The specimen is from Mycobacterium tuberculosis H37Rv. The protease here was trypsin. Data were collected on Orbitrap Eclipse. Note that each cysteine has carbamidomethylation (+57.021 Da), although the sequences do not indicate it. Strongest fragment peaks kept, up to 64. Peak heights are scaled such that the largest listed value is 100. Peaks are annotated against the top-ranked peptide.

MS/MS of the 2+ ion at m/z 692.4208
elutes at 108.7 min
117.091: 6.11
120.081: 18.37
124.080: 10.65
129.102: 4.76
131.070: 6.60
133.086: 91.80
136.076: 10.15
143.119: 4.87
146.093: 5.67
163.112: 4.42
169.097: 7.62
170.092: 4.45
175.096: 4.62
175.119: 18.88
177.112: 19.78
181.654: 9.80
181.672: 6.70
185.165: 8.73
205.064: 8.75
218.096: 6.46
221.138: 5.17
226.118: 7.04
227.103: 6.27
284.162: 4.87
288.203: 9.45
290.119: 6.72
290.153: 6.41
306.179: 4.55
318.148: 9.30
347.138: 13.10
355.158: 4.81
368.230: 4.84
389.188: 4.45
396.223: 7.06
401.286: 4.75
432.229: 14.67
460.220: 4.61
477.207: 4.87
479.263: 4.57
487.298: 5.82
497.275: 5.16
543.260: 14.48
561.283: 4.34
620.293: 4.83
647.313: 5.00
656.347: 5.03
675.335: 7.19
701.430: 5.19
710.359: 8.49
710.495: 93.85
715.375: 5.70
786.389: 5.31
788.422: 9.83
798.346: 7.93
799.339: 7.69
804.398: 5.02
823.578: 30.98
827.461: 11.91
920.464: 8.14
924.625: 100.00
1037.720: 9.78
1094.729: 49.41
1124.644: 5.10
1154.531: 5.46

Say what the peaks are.
924.625 is y8+; 710.495 is y6+; 1094.729 is y10+; 823.578 is y7+; 175.119 is y1+; 432.229 is a5+; 543.260 is b6-H2O+; 347.138 is b4+; 1037.720 is y9+; 288.203 is y2+; 318.148 is internal M(+15.99)GL; 205.064 is internal M(+15.99)G; 396.223 is b5-CH4SO+; 226.118 is b3-CH4SO+; 290.119 is b3+; 497.275 is b6-CH4SO+; 656.347 is b7-H2O+; 401.286 is y3+; 460.220 is b5+; 389.188 is internal AM(+15.99)GL

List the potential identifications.
AAM(+15.99)GLTIPVLLIR - 0.99

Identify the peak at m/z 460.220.
Identity of m/z 460.220: b5+ - the first 5 residues (AAMGL), charge 1+.

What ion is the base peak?
m/z 924.625, ion y8+, the last 8 residues (TIPVLLIR), charge 1+.

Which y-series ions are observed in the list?
y1, y2, y3, y6, y7, y8, y9 and y10.